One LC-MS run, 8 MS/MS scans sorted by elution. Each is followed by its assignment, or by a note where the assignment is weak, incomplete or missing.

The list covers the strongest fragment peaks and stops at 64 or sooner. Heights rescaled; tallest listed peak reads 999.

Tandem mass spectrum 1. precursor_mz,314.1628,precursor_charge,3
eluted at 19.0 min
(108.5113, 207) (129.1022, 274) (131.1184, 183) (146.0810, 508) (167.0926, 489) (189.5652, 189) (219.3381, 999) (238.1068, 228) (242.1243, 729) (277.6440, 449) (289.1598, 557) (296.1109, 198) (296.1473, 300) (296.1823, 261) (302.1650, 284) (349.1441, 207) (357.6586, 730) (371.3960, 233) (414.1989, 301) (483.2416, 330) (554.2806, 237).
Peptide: ILC[+57.0215]AH[+57.0215]GGR (prob. 75%) or something else (prob. 25%)
Fragment annotation: 242.1243 (y4++); 277.6440 (y5++); 289.1598 (y3); 349.1441 (y6-NH3++); 357.6586 (y6++); 414.1989 (y7++); 483.2416 (y4); 554.2806 (y5)

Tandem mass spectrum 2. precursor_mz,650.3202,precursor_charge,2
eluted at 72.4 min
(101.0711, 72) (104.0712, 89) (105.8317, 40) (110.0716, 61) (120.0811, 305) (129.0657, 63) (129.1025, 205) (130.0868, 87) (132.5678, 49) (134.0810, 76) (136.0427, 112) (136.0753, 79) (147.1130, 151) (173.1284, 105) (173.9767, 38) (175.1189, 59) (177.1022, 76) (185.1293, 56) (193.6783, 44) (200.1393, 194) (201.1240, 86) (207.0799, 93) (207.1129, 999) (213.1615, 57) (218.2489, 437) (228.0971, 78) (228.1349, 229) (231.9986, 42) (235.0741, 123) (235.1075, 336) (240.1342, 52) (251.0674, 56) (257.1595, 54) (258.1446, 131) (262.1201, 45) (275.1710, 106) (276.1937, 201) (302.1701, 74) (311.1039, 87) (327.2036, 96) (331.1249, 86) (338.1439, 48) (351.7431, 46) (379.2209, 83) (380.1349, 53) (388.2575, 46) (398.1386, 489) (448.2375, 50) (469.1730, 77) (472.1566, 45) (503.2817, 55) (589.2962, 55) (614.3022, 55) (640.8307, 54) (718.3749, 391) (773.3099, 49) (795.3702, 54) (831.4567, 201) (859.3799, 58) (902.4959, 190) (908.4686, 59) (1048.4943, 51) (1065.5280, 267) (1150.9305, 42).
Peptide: SFM[+31.9898]ALSQDIQK (prob. 90%)
Mass error: +6.3 ppm | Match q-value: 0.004 | Stretches of unproven order: S1-F2, S6-Q7
Fragment annotation: 101.0711 (immonium Q); 120.0811 (immonium F); 129.1025 (y1-H2O); 130.0868 (y1-NH3); 147.1130 (y1); 173.1284 (int(LS-CO)); 185.1293 (int(AL)); 201.1240 (int(LS)); 207.0799 (int(M[+31.9898]A-CO)); 207.1129 (a2); 235.0741 (int(M[+31.9898]A)); 235.1075 (b2); 257.1595 (y2-H2O); 258.1446 (y2-NH3); 275.1710 (y2); 311.1039 (int(FM[+31.9898])); 331.1249 (int(SQD)); 388.2575 (y3); 398.1386 (b3); 469.1730 (b4); 503.2817 (y4); 718.3749 (y6); 831.4567 (y7); 902.4959 (y8); 1048.4943 (y9-NH3); 1065.5280 (y9)

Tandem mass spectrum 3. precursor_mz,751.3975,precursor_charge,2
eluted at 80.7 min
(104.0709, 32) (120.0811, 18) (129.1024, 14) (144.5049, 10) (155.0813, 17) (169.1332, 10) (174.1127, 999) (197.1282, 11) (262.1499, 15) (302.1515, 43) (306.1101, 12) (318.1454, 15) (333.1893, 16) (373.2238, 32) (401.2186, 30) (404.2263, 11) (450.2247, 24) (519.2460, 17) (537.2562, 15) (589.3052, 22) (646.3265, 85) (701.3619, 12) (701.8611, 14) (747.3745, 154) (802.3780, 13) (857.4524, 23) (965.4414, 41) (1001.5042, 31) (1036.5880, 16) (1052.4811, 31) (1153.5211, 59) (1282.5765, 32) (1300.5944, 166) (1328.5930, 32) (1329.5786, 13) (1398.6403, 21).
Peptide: VPGFVGSPLAAM[+15.9949]NPK as its M+1 isotope (prob. 80%) or something else (prob. 20%)
Fragment annotation: 120.0811 (immonium F); 129.1024 (y1-H2O); 169.1332 (a2); 197.1282 (b2); 373.2238 (a4); 401.2186 (b4); 701.3619 (y14++); 701.8611 (y14++ iso1); 857.4524 (y8); 1001.5042 (y10)

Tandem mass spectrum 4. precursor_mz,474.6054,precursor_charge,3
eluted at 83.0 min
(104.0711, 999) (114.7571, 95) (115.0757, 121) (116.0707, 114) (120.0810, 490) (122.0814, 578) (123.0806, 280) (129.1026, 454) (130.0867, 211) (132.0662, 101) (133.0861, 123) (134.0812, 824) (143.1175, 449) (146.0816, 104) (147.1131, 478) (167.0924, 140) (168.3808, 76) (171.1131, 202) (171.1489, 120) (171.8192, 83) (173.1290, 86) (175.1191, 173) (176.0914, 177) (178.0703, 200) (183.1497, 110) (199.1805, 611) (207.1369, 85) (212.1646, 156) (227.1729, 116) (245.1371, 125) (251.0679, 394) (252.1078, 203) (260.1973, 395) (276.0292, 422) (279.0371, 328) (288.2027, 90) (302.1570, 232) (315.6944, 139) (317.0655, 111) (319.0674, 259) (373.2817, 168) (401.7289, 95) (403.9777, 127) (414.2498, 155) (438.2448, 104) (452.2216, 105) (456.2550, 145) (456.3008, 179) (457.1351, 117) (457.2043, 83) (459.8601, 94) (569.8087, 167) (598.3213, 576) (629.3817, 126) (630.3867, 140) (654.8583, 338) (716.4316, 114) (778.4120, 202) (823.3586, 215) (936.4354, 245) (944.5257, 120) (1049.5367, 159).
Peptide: LLGH[+57.0215]EVEDVIIK (prob. 65%) or something else (prob. 35%)
Fragment annotation: 129.1026 (y1-H2O); 130.0867 (y1-NH3); 147.1131 (y1); 199.1805 (a2); 227.1729 (b2); 260.1973 (y2); 373.2817 (y3); 569.8087 (y9++); 598.3213 (y10++); 654.8583 (y11++); 716.4316 (y6); 944.5257 (y8); 1049.5367 (b9)

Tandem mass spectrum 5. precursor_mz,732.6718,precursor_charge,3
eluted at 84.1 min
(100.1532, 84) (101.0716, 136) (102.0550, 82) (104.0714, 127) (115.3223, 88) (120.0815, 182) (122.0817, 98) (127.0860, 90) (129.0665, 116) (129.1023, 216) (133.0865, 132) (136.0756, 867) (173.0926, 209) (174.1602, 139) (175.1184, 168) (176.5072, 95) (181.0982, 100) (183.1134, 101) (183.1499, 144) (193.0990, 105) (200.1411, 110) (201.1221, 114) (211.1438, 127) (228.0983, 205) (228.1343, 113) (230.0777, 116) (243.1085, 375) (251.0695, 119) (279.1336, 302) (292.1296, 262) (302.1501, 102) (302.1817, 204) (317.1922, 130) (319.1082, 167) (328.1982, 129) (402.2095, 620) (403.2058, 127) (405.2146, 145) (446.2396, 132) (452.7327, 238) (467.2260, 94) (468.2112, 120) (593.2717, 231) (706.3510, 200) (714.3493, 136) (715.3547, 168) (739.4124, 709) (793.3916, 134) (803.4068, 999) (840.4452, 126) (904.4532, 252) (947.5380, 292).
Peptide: GANLEEVNDEGYTPLM[+15.9949]EAAR as its M+1 isotope (prob. 90%)
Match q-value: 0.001 | Stretches of unproven order: G1-A2, L4-Y12
Fragment annotation: 101.0716 (a2); 102.0550 (immonium E); 129.0665 (b2); 136.0756 (immonium Y); 175.1184 (y1); 183.1499 (int(PL-CO)); 200.1411 (int(NL-CO)); 211.1438 (int(PL)); 228.1343 (int(NL)); 230.0777 (int(ND)); 243.1085 (b3); 317.1922 (y3); 402.2095 (y7++); 446.2396 (y4); 452.7327 (y8++); 467.2260 (b5-H2O); 468.2112 (b5-NH3); 593.2717 (y5); 706.3510 (y6); 739.4124 (y7-CH4SO); 803.4068 (y7); 904.4532 (y8)

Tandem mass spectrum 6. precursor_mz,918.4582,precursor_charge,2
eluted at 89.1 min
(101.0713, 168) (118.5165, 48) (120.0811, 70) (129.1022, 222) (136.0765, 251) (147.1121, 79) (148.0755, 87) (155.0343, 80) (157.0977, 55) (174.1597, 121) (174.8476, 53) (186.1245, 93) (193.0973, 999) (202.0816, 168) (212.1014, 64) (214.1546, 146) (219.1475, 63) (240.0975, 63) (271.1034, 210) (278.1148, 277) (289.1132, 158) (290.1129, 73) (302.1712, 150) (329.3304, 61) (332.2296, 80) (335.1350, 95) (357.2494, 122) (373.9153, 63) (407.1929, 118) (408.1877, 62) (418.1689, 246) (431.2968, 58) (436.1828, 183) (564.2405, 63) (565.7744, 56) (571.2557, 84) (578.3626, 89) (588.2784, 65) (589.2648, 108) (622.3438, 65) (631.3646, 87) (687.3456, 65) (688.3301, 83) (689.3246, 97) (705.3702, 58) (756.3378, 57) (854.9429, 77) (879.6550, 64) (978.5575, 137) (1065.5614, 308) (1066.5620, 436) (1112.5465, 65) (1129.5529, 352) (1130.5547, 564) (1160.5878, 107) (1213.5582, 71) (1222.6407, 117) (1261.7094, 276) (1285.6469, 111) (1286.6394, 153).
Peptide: SNSFIGVPNGEVEM[+15.9949]PLK as its M+2 isotope (prob. 85%) or something else (prob. 15%)
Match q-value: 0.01 | Stretches of unproven order: S1-N2, G6-V7, P8-M14, P15-L16
Fragment annotation: 120.0811 (immonium F); 129.1022 (y1-H2O); 147.1121 (y1); 202.0816 (b2); 271.1034 (b3-H2O); 289.1132 (b3); 357.2494 (y3); 408.1877 (a4); 418.1689 (b4-H2O); 436.1828 (b4); 588.2784 (b6-H2O); 589.2648 (b6-NH3); 687.3456 (b7-H2O); 688.3301 (b7-NH3); 1065.5614 (y10-CH4SO); 1066.5620 (y10-CH4SO iso1); 1129.5529 (y10); 1130.5547 (y10 iso1); 1285.6469 (y12); 1286.6394 (y12 iso1)

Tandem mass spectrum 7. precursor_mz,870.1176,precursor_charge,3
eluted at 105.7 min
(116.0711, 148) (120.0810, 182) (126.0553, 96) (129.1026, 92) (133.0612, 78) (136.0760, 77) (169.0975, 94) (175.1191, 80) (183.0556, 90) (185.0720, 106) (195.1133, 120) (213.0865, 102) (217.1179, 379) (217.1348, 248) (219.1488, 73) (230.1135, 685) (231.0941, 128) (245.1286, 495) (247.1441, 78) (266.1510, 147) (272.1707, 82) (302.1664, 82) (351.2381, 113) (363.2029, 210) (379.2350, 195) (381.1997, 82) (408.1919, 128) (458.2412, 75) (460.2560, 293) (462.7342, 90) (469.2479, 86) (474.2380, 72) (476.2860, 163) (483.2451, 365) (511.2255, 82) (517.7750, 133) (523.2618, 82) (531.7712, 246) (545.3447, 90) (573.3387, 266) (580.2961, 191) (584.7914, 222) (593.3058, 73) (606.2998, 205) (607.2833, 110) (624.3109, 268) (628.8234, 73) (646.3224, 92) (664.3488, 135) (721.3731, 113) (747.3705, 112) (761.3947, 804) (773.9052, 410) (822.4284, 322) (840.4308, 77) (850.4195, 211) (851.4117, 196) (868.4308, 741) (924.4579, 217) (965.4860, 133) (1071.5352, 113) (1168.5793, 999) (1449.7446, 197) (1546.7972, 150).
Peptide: QSH[+57.0215]TLPFPPPPALPFYPASAYPR (prob. 45%) or [+57.0215]-QSHTLPFPPPPALPFYPASAYPR (prob. 25%) or something else (prob. 30%)
Fragment annotation for the first candidate: 120.0810 (immonium F); 136.0760 (immonium Y); 169.0975 (int(PA)); 175.1191 (y1); 195.1133 (int(PP)); 230.1135 (int(ASA)); 245.1286 (y4-NH3++); 266.1510 (int(PPA)); 272.1707 (y2); 363.2029 (int(PPPA)); 379.2350 (int(PPAL)); 381.1997 (y7++); 408.1919 (int(PFY)); 460.2560 (int(PPPPA)); 462.7342 (y8++); 474.2380 (b8-H2O++); 476.2860 (int(PPPAL)); 483.2451 (b8++); 511.2255 (b4); 523.2618 (b9-NH3++); 531.7712 (b9++); 573.3387 (int(PPPPAL)); 580.2961 (b10++); 584.7914 (y10++); 593.3058 (y5); 606.2998 (b5-H2O); 607.2833 (b5-NH3); 624.3109 (b5); 628.8234 (b11++); 646.3224 (y6-H2O); 664.3488 (y6); 761.3947 (y7); 773.9052 (y14++); 822.4284 (y15++); 840.4308 (a7); 850.4195 (b7-H2O); 851.4117 (b7-NH3); 868.4308 (b7); 924.4579 (y8); 965.4860 (b8); 1071.5352 (y9); 1168.5793 (y10); 1449.7446 (y13); 1546.7972 (y14)

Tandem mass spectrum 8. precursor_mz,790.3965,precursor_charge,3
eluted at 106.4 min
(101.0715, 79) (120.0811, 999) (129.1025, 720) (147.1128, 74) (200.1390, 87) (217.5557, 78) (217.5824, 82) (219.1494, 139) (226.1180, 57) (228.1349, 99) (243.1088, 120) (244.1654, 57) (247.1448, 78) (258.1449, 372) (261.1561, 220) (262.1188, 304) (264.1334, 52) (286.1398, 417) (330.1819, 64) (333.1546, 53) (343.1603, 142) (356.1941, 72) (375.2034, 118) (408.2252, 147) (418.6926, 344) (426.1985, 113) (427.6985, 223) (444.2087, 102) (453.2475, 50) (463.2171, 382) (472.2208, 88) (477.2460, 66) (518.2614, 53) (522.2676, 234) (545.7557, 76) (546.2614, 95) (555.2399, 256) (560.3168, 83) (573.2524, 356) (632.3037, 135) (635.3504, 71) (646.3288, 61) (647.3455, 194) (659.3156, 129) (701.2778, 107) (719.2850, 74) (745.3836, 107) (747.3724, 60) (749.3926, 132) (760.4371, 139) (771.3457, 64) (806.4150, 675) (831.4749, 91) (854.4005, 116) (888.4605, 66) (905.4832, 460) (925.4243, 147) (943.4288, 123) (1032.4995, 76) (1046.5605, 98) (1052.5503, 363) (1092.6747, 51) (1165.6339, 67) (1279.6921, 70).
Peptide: [+57.0215]-VEGTEPTTAFNLFVGNLNFNK (prob. 50%) or VE[+57.0215]GTEPTTAFNLFVGNLNFNK (prob. 20%) or something else (prob. 30%)
Fragment annotation for the first candidate: 120.0811 (immonium F); 129.1025 (a1); 147.1128 (y1); 200.1390 (int(NL-CO)); 219.1494 (int(FV-CO)); 228.1349 (int(NL)); 247.1448 (int(FV)); 258.1449 (a2); 261.1561 (y2); 262.1188 (int(FN)); 286.1398 (b2); 333.1546 (int(AFN)); 343.1603 (b3); 375.2034 (y6++); 408.2252 (y3); 426.1985 (b4-H2O); 444.2087 (b4); 453.2475 (y8++); 518.2614 (y9-NH3++); 522.2676 (y4); 555.2399 (b5-H2O); 573.2524 (b5); 632.3037 (int(PTTAFN)); 635.3504 (y5); 749.3926 (y6); 771.3457 (b7); 806.4150 (y7); 888.4605 (y8-NH3); 905.4832 (y8); 925.4243 (b9-H2O); 943.4288 (b9); 1052.5503 (y9); 1165.6339 (y10); 1279.6921 (y11)

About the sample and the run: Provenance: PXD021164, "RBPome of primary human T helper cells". Origin (species): Homo sapiens. The study maps RNA-binding proteins (the RBPome) of primary T helper cells by UV crosslinking followed by oligo-dT RNA interactome capture and orthogonal organic phase separation. This human RNA interactome capture subset compares UV-crosslinked with non-crosslinked CD4+ T cell blasts cultured under TH0 conditions from separate donors, plus one induced regulatory T cell sample. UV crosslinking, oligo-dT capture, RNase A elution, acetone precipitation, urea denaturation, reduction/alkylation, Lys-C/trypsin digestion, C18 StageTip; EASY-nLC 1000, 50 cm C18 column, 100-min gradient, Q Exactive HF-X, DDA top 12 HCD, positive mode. The sample: material: induced regulatory CD4+ T cells; treatment: UV crosslinking; extract: oligo-dT RNA interactome capture eluate, RNase treated. Protein digestion was performed with trypsin. Ion dissociation was performed by HCD.